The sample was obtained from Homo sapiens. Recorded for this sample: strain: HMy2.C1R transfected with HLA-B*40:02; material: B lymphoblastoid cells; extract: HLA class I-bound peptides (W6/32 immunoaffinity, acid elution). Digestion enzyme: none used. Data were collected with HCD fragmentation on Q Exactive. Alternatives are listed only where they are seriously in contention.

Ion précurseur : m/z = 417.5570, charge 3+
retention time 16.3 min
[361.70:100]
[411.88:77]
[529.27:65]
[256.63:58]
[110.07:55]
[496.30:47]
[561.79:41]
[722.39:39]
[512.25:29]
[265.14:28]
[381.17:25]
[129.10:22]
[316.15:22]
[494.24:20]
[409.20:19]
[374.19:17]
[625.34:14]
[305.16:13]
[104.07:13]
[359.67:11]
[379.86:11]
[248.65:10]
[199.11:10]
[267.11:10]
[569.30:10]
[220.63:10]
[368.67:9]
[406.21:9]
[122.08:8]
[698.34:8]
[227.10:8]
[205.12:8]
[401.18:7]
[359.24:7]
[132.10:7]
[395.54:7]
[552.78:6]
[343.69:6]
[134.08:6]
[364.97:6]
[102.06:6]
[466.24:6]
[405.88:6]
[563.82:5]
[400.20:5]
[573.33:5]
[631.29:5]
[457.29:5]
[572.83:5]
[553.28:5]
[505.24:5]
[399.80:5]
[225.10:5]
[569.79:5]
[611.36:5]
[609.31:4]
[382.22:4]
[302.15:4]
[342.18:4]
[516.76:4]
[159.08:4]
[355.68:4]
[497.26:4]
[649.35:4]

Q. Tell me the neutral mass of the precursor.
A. Using (m/z − 1.00728) × 3, the mass is 1249.649 Da.

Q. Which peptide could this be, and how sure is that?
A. KERDPEHRAL [99%]

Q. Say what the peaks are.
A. y1 132.10, y3 359.24, y4 496.30, y4^2 248.65, y5 625.34, y6 722.39, y6^2 361.70, y8^2 497.26, y9^2 561.79, b4 529.27, b4^2 265.14, y9-H2O^2 552.78, y9-NH3^2 553.28, b4-NH3 512.25, b4-NH3^2 256.63, precursor-NH3^3 411.88, internal-PE-CO 199.11, internal-PE 227.10, internal-ERD 401.18, immonium E 102.06, immonium H 110.07
Probable second peptide in the scan: HEAGVHSV (2+), giving y2 205.12, b2 267.11, y3 342.18, b5 494.24, y6 569.30, b6 631.29